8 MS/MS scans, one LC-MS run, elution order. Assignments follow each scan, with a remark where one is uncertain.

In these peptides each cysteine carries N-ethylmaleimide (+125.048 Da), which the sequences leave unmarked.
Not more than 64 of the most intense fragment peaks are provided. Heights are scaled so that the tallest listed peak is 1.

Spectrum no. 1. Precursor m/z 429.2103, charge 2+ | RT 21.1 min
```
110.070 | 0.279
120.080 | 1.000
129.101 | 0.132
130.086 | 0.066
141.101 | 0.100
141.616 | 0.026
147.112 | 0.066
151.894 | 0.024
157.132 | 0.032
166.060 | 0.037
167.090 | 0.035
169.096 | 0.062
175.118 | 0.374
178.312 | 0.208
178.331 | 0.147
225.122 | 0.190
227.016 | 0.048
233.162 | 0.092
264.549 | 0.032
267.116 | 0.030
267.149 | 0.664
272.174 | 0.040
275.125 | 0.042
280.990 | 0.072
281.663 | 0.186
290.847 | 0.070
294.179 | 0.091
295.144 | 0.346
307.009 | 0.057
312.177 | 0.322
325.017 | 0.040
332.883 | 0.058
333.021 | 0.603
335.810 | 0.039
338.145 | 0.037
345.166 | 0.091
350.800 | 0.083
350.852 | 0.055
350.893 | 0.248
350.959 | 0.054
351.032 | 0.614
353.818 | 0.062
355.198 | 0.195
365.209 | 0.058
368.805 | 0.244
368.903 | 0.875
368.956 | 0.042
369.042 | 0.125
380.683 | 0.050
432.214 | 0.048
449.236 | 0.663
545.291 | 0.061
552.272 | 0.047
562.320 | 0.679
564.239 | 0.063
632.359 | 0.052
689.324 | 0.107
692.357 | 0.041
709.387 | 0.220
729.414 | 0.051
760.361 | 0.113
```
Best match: PAHEEFK
Certainty: possible
Runners-up: none close
Labelled peaks:
```
110.070 | 0.279 imm H
120.080 | 1.000 imm F
129.101 | 0.132 y1-H2O
130.086 | 0.066 y1-NH3
141.101 | 0.100 a2
141.616 | 0.026 ?
147.112 | 0.066 y1
151.894 | 0.024 ?
157.132 | 0.032 ?
166.060 | 0.037 ?
167.090 | 0.035 ?
169.096 | 0.062 b2
175.118 | 0.374 ?
178.312 | 0.208 ?
178.331 | 0.147 ?
225.122 | 0.190 ?
227.016 | 0.048 ?
233.162 | 0.092 ?
264.549 | 0.032 ?
267.116 | 0.030 ?
267.149 | 0.664 ?
272.174 | 0.040 ?
275.125 | 0.042 ?
280.990 | 0.072 ?
281.663 | 0.186 ?
290.847 | 0.070 ?
294.179 | 0.091 y2
295.144 | 0.346 ?
307.009 | 0.057 ?
312.177 | 0.322 ?
325.017 | 0.040 ?
332.883 | 0.058 ?
333.021 | 0.603 ?
335.810 | 0.039 ?
338.145 | 0.037 int AHE
345.166 | 0.091 y5^2
350.800 | 0.083 ?
350.852 | 0.055 ?
350.893 | 0.248 ?
350.959 | 0.054 ?
351.032 | 0.614 ?
353.818 | 0.062 ?
355.198 | 0.195 ?
365.209 | 0.058 ?
368.805 | 0.244 ?
368.903 | 0.875 ?
368.956 | 0.042 ?
369.042 | 0.125 ?
380.683 | 0.050 y6^2
432.214 | 0.048 ?
449.236 | 0.663 ?
545.291 | 0.061 ?
552.272 | 0.047 ?
562.320 | 0.679 ?
564.239 | 0.063 b5
632.359 | 0.052 ?
689.324 | 0.107 y5
692.357 | 0.041 ?
709.387 | 0.220 ?
729.414 | 0.051 ?
760.361 | 0.113 y6
```

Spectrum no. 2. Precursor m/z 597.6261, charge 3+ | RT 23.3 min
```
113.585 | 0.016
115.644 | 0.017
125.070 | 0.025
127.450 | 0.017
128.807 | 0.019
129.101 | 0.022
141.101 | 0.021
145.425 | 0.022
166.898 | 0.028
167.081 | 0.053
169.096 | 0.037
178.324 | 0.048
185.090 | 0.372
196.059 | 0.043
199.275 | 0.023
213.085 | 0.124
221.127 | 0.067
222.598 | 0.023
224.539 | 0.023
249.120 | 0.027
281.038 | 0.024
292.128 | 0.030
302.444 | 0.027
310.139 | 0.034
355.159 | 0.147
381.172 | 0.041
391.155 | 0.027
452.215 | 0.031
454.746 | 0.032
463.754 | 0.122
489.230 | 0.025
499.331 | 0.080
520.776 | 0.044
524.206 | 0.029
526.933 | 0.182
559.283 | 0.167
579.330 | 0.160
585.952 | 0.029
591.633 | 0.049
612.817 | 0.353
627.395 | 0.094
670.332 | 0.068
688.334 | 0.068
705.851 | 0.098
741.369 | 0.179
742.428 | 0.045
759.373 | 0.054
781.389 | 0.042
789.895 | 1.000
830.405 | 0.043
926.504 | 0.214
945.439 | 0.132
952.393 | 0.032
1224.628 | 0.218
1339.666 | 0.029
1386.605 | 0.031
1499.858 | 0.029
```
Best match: DPPAADPSNPSDQPVRK
Certainty: confident
Runners-up: none close
Labelled peaks:
```
113.585 | 0.016 ?
115.644 | 0.017 ?
125.070 | 0.025 ?
127.450 | 0.017 ?
128.807 | 0.019 ?
129.101 | 0.022 y1-H2O
141.101 | 0.021 int PA-CO
145.425 | 0.022 ?
166.898 | 0.028 ?
167.081 | 0.053 ?
169.096 | 0.037 int PA
178.324 | 0.048 ?
185.090 | 0.372 a2
196.059 | 0.043 ?
199.275 | 0.023 ?
213.085 | 0.124 b2
221.127 | 0.067 ?
222.598 | 0.023 ?
224.539 | 0.023 ?
249.120 | 0.027 ?
281.038 | 0.024 ?
292.128 | 0.030 b3-H2O
302.444 | 0.027 ?
310.139 | 0.034 b3
355.159 | 0.147 int PAAD
381.172 | 0.041 b4
391.155 | 0.027 ?
452.215 | 0.031 b5
454.746 | 0.032 y8-H2O^2
463.754 | 0.122 y8^2
489.230 | 0.025 ?
499.331 | 0.080 y4
520.776 | 0.044 y9^2
524.206 | 0.029 ?
526.933 | 0.182 y15^3
559.283 | 0.167 y16^3
579.330 | 0.160 ?
585.952 | 0.029 ?
591.633 | 0.049 precursor-H2O^3
612.817 | 0.353 y11^2
627.395 | 0.094 y5
670.332 | 0.068 y12^2
688.334 | 0.068 ?
705.851 | 0.098 y13^2
741.369 | 0.179 y14^2
742.428 | 0.045 y6
759.373 | 0.054 ?
781.389 | 0.042 y15-NH3^2
789.895 | 1.000 y15^2
830.405 | 0.043 ?
926.504 | 0.214 y8
945.439 | 0.132 ?
952.393 | 0.032 ?
1224.628 | 0.218 y11
1339.666 | 0.029 y12
1386.605 | 0.031 ?
1499.858 | 0.029 ?
```

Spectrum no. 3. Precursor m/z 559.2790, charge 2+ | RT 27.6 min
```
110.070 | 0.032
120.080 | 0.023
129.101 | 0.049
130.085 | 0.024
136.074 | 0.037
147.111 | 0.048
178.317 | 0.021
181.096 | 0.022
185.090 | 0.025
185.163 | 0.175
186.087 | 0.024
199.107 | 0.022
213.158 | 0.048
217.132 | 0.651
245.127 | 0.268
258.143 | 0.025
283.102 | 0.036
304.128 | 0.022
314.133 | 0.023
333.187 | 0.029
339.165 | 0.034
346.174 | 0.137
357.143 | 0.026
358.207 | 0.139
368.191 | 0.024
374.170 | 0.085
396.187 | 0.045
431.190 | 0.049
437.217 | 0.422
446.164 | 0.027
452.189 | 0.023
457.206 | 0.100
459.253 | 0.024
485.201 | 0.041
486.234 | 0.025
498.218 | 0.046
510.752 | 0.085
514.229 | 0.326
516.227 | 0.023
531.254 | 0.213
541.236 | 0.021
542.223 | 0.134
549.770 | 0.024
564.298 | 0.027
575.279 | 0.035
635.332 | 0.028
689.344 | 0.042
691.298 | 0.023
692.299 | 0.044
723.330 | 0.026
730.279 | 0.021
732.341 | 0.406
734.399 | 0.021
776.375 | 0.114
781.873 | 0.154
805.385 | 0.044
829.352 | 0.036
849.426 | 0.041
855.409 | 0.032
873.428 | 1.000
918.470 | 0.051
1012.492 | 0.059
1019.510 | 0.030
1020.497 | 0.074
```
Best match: PFPSETTPNK
Certainty: confident
Runners-up: none close
Labelled peaks:
```
110.070 | 0.032 ?
120.080 | 0.023 imm F
129.101 | 0.049 y1-H2O
130.085 | 0.024 y1-NH3
136.074 | 0.037 ?
147.111 | 0.048 y1
178.317 | 0.021 ?
181.096 | 0.022 int TP-H2O
185.090 | 0.025 int PS
185.163 | 0.175 ?
186.087 | 0.024 ?
199.107 | 0.022 int TP
213.158 | 0.048 ?
217.132 | 0.651 a2
245.127 | 0.268 b2
258.143 | 0.025 ?
283.102 | 0.036 ?
304.128 | 0.022 ?
314.133 | 0.023 int PSE
333.187 | 0.029 ?
339.165 | 0.034 ?
346.174 | 0.137 ?
357.143 | 0.026 ?
358.207 | 0.139 y3
368.191 | 0.024 ?
374.170 | 0.085 ?
396.187 | 0.045 ?
431.190 | 0.049 ?
437.217 | 0.422 y8^2
446.164 | 0.027 ?
452.189 | 0.023 ?
457.206 | 0.100 ?
459.253 | 0.024 y4
485.201 | 0.041 ?
486.234 | 0.025 ?
498.218 | 0.046 ?
510.752 | 0.085 y9^2
514.229 | 0.326 ?
516.227 | 0.023 int PSETT
531.254 | 0.213 ?
541.236 | 0.021 ?
542.223 | 0.134 ?
549.770 | 0.024 ?
564.298 | 0.027 ?
575.279 | 0.035 ?
635.332 | 0.028 ?
689.344 | 0.042 y6
691.298 | 0.023 ?
692.299 | 0.044 ?
723.330 | 0.026 ?
730.279 | 0.021 ?
732.341 | 0.406 ?
734.399 | 0.021 ?
776.375 | 0.114 y7
781.873 | 0.154 ?
805.385 | 0.044 ?
829.352 | 0.036 ?
849.426 | 0.041 ?
855.409 | 0.032 y8-H2O
873.428 | 1.000 y8
918.470 | 0.051 ?
1012.492 | 0.059 ?
1019.510 | 0.030 ?
1020.497 | 0.074 y9
```

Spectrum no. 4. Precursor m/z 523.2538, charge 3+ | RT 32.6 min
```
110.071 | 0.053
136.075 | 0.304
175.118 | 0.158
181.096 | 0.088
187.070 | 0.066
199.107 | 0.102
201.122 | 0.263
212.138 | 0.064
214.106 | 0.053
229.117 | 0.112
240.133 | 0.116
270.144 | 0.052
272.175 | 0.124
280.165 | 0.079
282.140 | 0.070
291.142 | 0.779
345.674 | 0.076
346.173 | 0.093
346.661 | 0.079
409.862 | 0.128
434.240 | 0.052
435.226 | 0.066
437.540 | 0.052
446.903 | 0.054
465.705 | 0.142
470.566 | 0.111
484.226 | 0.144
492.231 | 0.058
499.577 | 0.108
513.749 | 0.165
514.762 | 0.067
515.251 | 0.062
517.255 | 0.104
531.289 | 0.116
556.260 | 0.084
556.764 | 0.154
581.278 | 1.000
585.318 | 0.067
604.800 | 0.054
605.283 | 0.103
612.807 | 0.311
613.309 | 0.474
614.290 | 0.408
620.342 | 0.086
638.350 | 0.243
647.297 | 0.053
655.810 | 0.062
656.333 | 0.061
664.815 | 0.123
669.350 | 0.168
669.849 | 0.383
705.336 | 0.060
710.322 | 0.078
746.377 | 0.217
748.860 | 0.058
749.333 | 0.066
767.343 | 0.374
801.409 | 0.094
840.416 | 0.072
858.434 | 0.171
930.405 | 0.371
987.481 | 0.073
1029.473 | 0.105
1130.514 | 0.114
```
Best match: ASVT[Dehydrated]PTVYGEPGHDR
Certainty: possible
Runners-up: AS[Dehydrated]VTPTVYGEPGHDR [unlikely]; ASVTPT[Dehydrated]VYGEPGHDR [unlikely]
The doubt is over which residue is modified.
Labelled peaks (top candidate):
```
110.071 | 0.053 imm H
136.075 | 0.304 imm Y
175.118 | 0.158 y1
181.096 | 0.088 int T[Dehydrated]P
187.070 | 0.066 int GE
199.107 | 0.102 int PT
201.122 | 0.263 int TV
212.138 | 0.064 ?
214.106 | 0.053 y3^2
229.117 | 0.112 ?
240.133 | 0.116 b3-H2O
270.144 | 0.052 int SVT[Dehydrated]
272.175 | 0.124 ?
280.165 | 0.079 int VT[Dehydrated]P
282.140 | 0.070 y5-H2O^2
291.142 | 0.779 y5^2
345.674 | 0.076 ?
346.173 | 0.093 ?
346.661 | 0.079 y6-H2O^2
409.862 | 0.128 ?
434.240 | 0.052 ?
435.226 | 0.066 ?
437.540 | 0.052 y12^3
446.903 | 0.054 ?
465.705 | 0.142 y8^2
470.566 | 0.111 y13^3
484.226 | 0.144 y4
492.231 | 0.058 ?
499.577 | 0.108 y14^3
513.749 | 0.165 ?
514.762 | 0.067 ?
515.251 | 0.062 ?
517.255 | 0.104 precursor-H2O^3
531.289 | 0.116 ?
556.260 | 0.084 ?
556.764 | 0.154 y10-H2O^2
581.278 | 1.000 y5
585.318 | 0.067 ?
604.800 | 0.054 ?
605.283 | 0.103 y11-H2O^2
612.807 | 0.311 ?
613.309 | 0.474 ?
614.290 | 0.408 y11^2
620.342 | 0.086 b7-H2O
638.350 | 0.243 b7
647.297 | 0.053 y12-NH3^2
655.810 | 0.062 y12^2
656.333 | 0.061 ?
664.815 | 0.123 ?
669.350 | 0.168 ?
669.849 | 0.383 ?
705.336 | 0.060 ?
710.322 | 0.078 y6
746.377 | 0.217 ?
748.860 | 0.058 y14^2
749.333 | 0.066 y7-H2O
767.343 | 0.374 y7
801.409 | 0.094 b8
840.416 | 0.072 b9-H2O
858.434 | 0.171 b9
930.405 | 0.371 y8
987.481 | 0.073 b10
1029.473 | 0.105 y9
1130.514 | 0.114 y10
```

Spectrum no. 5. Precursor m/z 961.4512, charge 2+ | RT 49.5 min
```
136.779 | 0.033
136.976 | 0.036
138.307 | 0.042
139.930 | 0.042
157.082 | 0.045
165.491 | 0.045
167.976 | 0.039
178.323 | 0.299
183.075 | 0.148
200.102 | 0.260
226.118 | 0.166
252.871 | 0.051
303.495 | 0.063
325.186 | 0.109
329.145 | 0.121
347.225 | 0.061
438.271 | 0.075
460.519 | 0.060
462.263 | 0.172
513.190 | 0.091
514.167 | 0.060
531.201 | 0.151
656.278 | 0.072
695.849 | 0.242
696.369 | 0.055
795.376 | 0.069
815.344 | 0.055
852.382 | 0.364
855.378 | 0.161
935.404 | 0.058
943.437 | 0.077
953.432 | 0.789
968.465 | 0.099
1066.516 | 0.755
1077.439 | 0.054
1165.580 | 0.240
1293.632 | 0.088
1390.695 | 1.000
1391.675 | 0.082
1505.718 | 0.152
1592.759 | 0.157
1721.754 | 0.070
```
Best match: AQESDPQVITGSMDSTVR isolated at M+1
Certainty: confident
Runners-up: none close
Labelled peaks:
```
136.779 | 0.033 ?
136.976 | 0.036 ?
138.307 | 0.042 ?
139.930 | 0.042 ?
157.082 | 0.045 ?
165.491 | 0.045 ?
167.976 | 0.039 ?
178.323 | 0.299 ?
183.075 | 0.148 b2-NH3
200.102 | 0.260 b2
226.118 | 0.166 int PQ
252.871 | 0.051 ?
303.495 | 0.063 ?
325.186 | 0.109 int PQV
329.145 | 0.121 b3
347.225 | 0.061 ?
438.271 | 0.075 int PQVI
460.519 | 0.060 ?
462.263 | 0.172 y4
513.190 | 0.091 b5-H2O
514.167 | 0.060 ?
531.201 | 0.151 b5
656.278 | 0.072 ?
695.849 | 0.242 y13^2
696.369 | 0.055 ?
795.376 | 0.069 ?
815.344 | 0.055 ?
852.382 | 0.364 y8
855.378 | 0.161 b8
935.404 | 0.058 ?
943.437 | 0.077 ?
953.432 | 0.789 y9
968.465 | 0.099 b9
1066.516 | 0.755 y10
1077.439 | 0.054 ?
1165.580 | 0.240 y11
1293.632 | 0.088 y12
1390.695 | 1.000 y13
1391.675 | 0.082 ?
1505.718 | 0.152 y14
1592.759 | 0.157 y15
1721.754 | 0.070 ?
```

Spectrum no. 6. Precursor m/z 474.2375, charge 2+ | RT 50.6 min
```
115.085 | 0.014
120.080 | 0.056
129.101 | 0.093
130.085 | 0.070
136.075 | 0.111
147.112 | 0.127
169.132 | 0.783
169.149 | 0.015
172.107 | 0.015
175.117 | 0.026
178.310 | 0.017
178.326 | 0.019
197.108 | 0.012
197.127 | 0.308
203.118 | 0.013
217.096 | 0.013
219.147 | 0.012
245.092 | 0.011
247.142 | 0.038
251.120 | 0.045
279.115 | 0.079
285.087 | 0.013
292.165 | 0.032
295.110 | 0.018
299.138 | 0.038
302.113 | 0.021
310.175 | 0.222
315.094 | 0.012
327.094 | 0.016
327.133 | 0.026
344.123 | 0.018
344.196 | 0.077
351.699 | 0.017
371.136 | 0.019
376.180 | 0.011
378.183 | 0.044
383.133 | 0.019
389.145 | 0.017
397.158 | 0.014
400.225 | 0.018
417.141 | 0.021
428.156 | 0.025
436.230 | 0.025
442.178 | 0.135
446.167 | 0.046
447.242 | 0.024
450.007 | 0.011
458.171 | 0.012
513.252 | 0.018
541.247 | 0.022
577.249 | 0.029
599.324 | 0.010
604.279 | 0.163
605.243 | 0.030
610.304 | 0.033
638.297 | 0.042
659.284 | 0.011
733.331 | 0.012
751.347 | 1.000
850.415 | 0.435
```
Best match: PVFMYYK
Certainty: probable
Runners-up: none close
Labelled peaks:
```
115.085 | 0.014 ?
120.080 | 0.056 imm F
129.101 | 0.093 y1-H2O
130.085 | 0.070 y1-NH3
136.075 | 0.111 imm Y
147.112 | 0.127 y1
169.132 | 0.783 a2
169.149 | 0.015 ?
172.107 | 0.015 ?
175.117 | 0.026 ?
178.310 | 0.017 ?
178.326 | 0.019 ?
197.108 | 0.012 ?
197.127 | 0.308 b2
203.118 | 0.013 ?
217.096 | 0.013 ?
219.147 | 0.012 int VF-CO
245.092 | 0.011 ?
247.142 | 0.038 int VF
251.120 | 0.045 int FM-CO
279.115 | 0.079 int FM
285.087 | 0.013 ?
292.165 | 0.032 y2-H2O
295.110 | 0.018 int MY
299.138 | 0.038 int YY-CO
302.113 | 0.021 ?
310.175 | 0.222 y2
315.094 | 0.012 ?
327.094 | 0.016 ?
327.133 | 0.026 int YY
344.123 | 0.018 ?
344.196 | 0.077 b3
351.699 | 0.017 ?
371.136 | 0.019 ?
376.180 | 0.011 y5^2
378.183 | 0.044 int VFM
383.133 | 0.019 ?
389.145 | 0.017 ?
397.158 | 0.014 ?
400.225 | 0.018 ?
417.141 | 0.021 ?
428.156 | 0.025 ?
436.230 | 0.025 ?
442.178 | 0.135 int FMY
446.167 | 0.046 ?
447.242 | 0.024 ?
450.007 | 0.011 ?
458.171 | 0.012 int MYY
513.252 | 0.018 ?
541.247 | 0.022 int VFMY
577.249 | 0.029 ?
599.324 | 0.010 ?
604.279 | 0.163 y4
605.243 | 0.030 int FMYY
610.304 | 0.033 a5
638.297 | 0.042 b5
659.284 | 0.011 ?
733.331 | 0.012 ?
751.347 | 1.000 y5
850.415 | 0.435 y6
```

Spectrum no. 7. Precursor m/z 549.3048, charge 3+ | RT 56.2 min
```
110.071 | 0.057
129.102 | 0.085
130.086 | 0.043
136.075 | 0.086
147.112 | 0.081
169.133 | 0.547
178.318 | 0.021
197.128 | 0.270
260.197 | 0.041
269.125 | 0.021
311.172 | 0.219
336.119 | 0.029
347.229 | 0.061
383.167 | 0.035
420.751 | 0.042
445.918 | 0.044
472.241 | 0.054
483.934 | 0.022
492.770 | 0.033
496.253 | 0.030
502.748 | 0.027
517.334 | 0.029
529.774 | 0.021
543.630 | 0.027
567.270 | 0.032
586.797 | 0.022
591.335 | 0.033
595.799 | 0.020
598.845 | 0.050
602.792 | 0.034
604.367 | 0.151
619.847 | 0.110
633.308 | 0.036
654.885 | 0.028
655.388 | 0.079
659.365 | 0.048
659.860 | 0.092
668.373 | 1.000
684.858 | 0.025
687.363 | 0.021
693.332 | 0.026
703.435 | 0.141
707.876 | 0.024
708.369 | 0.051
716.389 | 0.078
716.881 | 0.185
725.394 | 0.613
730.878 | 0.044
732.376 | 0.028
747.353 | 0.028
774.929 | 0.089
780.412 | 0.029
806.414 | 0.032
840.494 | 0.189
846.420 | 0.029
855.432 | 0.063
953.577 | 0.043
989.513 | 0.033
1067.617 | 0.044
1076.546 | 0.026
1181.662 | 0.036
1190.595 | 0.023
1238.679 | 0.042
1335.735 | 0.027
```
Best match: PVNPGNNLHVSGLSLK
Certainty: confident
Runners-up: none close
Labelled peaks:
```
110.071 | 0.057 imm H
129.102 | 0.085 y1-H2O
130.086 | 0.043 y1-NH3
136.075 | 0.086 ?
147.112 | 0.081 y1
169.133 | 0.547 a2
178.318 | 0.021 ?
197.128 | 0.270 b2
260.197 | 0.041 y2
269.125 | 0.021 int NPG
311.172 | 0.219 b3
336.119 | 0.029 ?
347.229 | 0.061 y3
383.167 | 0.035 int NPGN
420.751 | 0.042 y8^2
445.918 | 0.044 y13^3
472.241 | 0.054 b9^2
483.934 | 0.022 y14^3
492.770 | 0.033 ?
496.253 | 0.030 int PGNNL
502.748 | 0.027 ?
517.334 | 0.029 y5
529.774 | 0.021 ?
543.630 | 0.027 precursor-NH3^3
567.270 | 0.032 ?
586.797 | 0.022 ?
591.335 | 0.033 y11^2
595.799 | 0.020 ?
598.845 | 0.050 ?
602.792 | 0.034 ?
604.367 | 0.151 y6
619.847 | 0.110 y12^2
633.308 | 0.036 int PGNNLH
654.885 | 0.028 ?
655.388 | 0.079 ?
659.365 | 0.048 y13-H2O^2
659.860 | 0.092 y13-NH3^2
668.373 | 1.000 y13^2
684.858 | 0.025 b14-H2O^2
687.363 | 0.021 ?
693.332 | 0.026 b7
703.435 | 0.141 y7
707.876 | 0.024 ?
708.369 | 0.051 ?
716.389 | 0.078 y14-H2O^2
716.881 | 0.185 y14-NH3^2
725.394 | 0.613 y14^2
730.878 | 0.044 ?
732.376 | 0.028 ?
747.353 | 0.028 ?
774.929 | 0.089 y15^2
780.412 | 0.029 ?
806.414 | 0.032 b8
840.494 | 0.189 y8
846.420 | 0.029 ?
855.432 | 0.063 ?
953.577 | 0.043 y9
989.513 | 0.033 ?
1067.617 | 0.044 y10
1076.546 | 0.026 ?
1181.662 | 0.036 y11
1190.595 | 0.023 ?
1238.679 | 0.042 y12
1335.735 | 0.027 y13
```

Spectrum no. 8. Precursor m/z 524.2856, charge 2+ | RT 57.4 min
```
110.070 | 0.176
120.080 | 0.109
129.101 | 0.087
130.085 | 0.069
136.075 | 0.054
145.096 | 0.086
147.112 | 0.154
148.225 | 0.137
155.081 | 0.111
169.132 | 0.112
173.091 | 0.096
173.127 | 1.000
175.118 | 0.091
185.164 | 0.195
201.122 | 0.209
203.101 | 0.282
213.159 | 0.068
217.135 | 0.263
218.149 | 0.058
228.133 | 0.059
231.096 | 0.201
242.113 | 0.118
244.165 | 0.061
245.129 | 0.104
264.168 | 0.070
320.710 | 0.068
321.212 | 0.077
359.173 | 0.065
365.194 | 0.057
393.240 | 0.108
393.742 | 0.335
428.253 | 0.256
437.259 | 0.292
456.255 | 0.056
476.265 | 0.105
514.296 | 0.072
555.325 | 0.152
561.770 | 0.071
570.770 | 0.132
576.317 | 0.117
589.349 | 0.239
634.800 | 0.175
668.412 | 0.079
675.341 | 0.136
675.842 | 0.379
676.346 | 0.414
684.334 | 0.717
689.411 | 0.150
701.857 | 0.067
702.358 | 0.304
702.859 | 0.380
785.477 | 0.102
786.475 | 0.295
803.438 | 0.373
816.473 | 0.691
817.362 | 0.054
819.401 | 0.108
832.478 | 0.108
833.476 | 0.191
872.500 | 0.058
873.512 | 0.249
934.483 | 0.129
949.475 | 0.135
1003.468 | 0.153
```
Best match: IMNLAFNPK
Certainty: probable
Runners-up: none close
Labelled peaks:
```
110.070 | 0.176 ?
120.080 | 0.109 imm F
129.101 | 0.087 y1-H2O
130.085 | 0.069 y1-NH3
136.075 | 0.054 ?
145.096 | 0.086 ?
147.112 | 0.154 y1
148.225 | 0.137 ?
155.081 | 0.111 ?
169.132 | 0.112 ?
173.091 | 0.096 ?
173.127 | 1.000 ?
175.118 | 0.091 ?
185.164 | 0.195 ?
201.122 | 0.209 ?
203.101 | 0.282 ?
213.159 | 0.068 ?
217.135 | 0.263 a2
218.149 | 0.058 ?
228.133 | 0.059 ?
231.096 | 0.201 ?
242.113 | 0.118 ?
244.165 | 0.061 y2
245.129 | 0.104 b2
264.168 | 0.070 ?
320.710 | 0.068 ?
321.212 | 0.077 ?
359.173 | 0.065 b3
365.194 | 0.057 ?
393.240 | 0.108 ?
393.742 | 0.335 ?
428.253 | 0.256 ?
437.259 | 0.292 ?
456.255 | 0.056 ?
476.265 | 0.105 ?
514.296 | 0.072 ?
555.325 | 0.152 ?
561.770 | 0.071 ?
570.770 | 0.132 ?
576.317 | 0.117 y5
589.349 | 0.239 ?
634.800 | 0.175 ?
668.412 | 0.079 ?
675.341 | 0.136 ?
675.842 | 0.379 ?
676.346 | 0.414 ?
684.334 | 0.717 ?
689.411 | 0.150 y6
701.857 | 0.067 ?
702.358 | 0.304 ?
702.859 | 0.380 ?
785.477 | 0.102 ?
786.475 | 0.295 ?
803.438 | 0.373 y7
816.473 | 0.691 ?
817.362 | 0.054 ?
819.401 | 0.108 ?
832.478 | 0.108 ?
833.476 | 0.191 ?
872.500 | 0.058 ?
873.512 | 0.249 ?
934.483 | 0.129 y8
949.475 | 0.135 ?
1003.468 | 0.153 ?
```

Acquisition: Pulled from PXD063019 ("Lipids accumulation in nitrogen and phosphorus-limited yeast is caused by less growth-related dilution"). Species listed for the study: Yarrowia lipolytica and Rhodotorula toruloides. Recorded for this sample: strain: IFO0880; material: cells; method: label-free data-dependent acquisition, Orbitrap Fusion Lumos. The proteins were cleaved with trypsin. Note that fragmentation was by HCD.